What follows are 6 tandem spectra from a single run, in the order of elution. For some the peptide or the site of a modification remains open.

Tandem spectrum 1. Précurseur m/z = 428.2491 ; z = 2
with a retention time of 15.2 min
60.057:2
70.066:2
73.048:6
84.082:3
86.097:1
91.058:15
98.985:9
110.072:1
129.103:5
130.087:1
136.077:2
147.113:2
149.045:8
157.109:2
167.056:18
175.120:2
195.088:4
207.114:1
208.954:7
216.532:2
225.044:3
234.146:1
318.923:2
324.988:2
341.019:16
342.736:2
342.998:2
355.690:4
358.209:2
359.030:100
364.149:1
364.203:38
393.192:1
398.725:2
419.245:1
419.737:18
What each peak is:
mz,ion
147.113,y1
358.209,y4
129.103,y1-H2O
130.087,y1-NH3
419.245,precursor-H2O++
419.737,precursor-NH3++
70.066,P immonium
84.082,K-NH3 immonium
Candidate peptides: {"RGGARPGGK": "65%"}
Precursor neutral mass: 854.484 Da

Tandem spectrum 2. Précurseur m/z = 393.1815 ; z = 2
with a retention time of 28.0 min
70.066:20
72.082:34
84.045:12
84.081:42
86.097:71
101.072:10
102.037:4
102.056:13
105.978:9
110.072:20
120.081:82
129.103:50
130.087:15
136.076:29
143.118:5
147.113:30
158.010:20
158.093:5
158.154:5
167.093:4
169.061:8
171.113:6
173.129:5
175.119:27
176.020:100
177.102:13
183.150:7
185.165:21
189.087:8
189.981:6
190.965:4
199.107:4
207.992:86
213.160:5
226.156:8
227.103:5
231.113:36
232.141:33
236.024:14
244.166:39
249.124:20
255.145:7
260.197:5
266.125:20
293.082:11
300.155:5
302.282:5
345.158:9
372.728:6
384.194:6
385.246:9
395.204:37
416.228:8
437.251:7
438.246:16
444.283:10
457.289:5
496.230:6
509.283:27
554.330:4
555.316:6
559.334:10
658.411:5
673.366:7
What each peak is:
mz,ion
175.119,y1
232.141,y2
395.204,y3
300.155,y5++
158.093,y1-NH3
169.061,b2-H2O
102.056,a1
84.045,E-H2O immonium
120.081,F immonium
136.076,Y immonium
Candidate peptides: {"EGGFYGR": "70%"}
Precursor neutral mass: 784.348 Da

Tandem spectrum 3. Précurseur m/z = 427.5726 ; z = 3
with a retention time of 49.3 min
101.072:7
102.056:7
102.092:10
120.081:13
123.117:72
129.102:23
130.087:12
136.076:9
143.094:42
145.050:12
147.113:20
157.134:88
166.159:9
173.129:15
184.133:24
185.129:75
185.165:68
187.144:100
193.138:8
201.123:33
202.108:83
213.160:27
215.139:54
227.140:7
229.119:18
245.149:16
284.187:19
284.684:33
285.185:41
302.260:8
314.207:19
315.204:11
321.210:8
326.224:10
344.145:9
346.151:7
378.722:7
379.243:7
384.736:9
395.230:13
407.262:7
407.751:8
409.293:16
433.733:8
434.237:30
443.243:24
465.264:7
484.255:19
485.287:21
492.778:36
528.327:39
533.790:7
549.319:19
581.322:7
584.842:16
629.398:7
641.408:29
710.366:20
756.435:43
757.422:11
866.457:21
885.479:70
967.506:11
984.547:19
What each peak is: no ion series assigned
Candidate peptides: no confident match
Precursor neutral mass: 1279.696 Da
A peptide near this m/z would explain some peaks: LALVEDLGRPAK (3+), giving y1 147.113, b2 185.129, y3 315.204, y5 528.327, y6 641.408, y7 756.435, y8 885.479, y9 984.547

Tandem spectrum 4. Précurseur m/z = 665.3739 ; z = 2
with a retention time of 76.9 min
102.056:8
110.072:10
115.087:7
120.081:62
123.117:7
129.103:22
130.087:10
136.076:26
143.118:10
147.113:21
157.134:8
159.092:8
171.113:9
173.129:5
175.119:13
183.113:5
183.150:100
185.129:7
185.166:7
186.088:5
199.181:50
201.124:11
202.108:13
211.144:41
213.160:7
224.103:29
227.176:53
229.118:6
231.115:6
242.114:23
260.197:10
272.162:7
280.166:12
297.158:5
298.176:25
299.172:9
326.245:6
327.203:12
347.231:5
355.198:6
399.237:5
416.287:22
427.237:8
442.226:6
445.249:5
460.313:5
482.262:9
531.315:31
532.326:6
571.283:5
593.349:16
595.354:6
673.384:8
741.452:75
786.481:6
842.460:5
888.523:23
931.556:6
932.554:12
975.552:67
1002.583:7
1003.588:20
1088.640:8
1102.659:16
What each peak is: no ion series assigned
Candidate peptides: unassigned
Precursor neutral mass: 1328.733 Da

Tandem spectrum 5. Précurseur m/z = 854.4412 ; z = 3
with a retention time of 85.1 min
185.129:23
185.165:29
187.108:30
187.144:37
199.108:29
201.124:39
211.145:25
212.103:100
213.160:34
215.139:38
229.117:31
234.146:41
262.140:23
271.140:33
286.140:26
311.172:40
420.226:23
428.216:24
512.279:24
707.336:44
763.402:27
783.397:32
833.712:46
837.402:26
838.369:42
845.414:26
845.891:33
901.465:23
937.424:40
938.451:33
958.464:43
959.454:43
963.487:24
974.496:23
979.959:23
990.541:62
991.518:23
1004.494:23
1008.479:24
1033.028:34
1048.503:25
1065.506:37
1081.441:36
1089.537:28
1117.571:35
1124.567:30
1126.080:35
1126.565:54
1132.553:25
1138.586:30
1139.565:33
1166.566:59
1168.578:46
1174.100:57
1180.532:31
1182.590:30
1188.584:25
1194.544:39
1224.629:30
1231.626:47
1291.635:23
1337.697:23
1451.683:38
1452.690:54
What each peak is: no ion series assigned
Candidate peptides: none found
Precursor neutral mass: 2560.302 Da

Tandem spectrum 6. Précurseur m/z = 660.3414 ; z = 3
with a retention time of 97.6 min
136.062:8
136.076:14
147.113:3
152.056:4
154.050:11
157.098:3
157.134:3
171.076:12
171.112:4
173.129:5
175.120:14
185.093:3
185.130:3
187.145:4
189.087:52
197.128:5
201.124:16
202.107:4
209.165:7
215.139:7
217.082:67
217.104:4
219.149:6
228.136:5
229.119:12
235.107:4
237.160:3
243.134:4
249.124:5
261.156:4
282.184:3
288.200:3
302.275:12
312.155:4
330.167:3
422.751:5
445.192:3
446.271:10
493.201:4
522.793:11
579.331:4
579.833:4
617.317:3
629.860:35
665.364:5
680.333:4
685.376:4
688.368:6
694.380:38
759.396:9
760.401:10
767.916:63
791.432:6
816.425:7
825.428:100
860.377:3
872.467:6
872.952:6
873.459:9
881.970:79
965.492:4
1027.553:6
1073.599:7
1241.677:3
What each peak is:
mz,ion
175.120,y1
288.200,y2
446.271,y4
422.751,y7++
522.793,y9++
579.331,y10++
629.860,y11++
694.380,y12++
767.916,y13++
825.428,y14++
881.970,y15++
217.082,b2
330.167,b3
445.192,b4
1027.553,y9-NH3
1241.677,y11-NH3
685.376,y12-H2O++
759.396,y13-NH3++
816.425,y14-H2O++
873.459,y15-NH3++
312.155,b3-H2O
189.087,a2
157.134,int(IA-CO)
173.129,int(SL-CO)
185.130,int(IA)
187.145,int(TI-CO)
197.128,int(TI-H2O)
201.124,int(SL)
215.139,int(TI)
229.119,int(ID)
243.134,int(EI)
579.833,y10++ isotope
Candidate peptides: {"SEIDFETIAERLEASLR": "99%"}
Cleavages seen: 11 of 16
Precursor neutral mass: 1978.002 Da

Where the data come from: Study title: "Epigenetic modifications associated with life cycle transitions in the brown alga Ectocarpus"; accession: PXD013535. Sample source (organism): Ectocarpus siliculosus. Experimental condition: strain: Ec32; material: histones from isolated nuclei; extract: acid-extracted histones, SDS-PAGE gel band, protease digest. enzyme=trypsin. Precursors were fragmented using HCD; instrument: Q Exactive HF-X.